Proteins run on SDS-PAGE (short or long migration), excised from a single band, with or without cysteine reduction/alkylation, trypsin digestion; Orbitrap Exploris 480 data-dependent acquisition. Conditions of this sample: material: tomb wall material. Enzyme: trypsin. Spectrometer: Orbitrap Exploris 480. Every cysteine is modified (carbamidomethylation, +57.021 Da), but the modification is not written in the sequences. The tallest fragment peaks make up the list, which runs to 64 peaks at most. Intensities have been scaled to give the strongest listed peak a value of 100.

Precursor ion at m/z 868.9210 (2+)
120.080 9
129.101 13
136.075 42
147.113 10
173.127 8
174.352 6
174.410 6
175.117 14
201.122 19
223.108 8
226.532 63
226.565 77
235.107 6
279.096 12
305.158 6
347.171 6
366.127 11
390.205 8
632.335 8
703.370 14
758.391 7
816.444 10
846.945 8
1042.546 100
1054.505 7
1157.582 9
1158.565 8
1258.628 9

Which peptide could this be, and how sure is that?
1. ISYDTDPELALENTR [99%]

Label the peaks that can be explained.
175.12 y1, 390.21 y3, 632.34 y5, 703.37 y6, 816.44 y7, 1042.55 y9, 1157.58 y10, 1258.63 y11, 201.12 b2, 173.13 a2, 279.10 int. YD, 366.13 int. SYD, 136.08 imm Y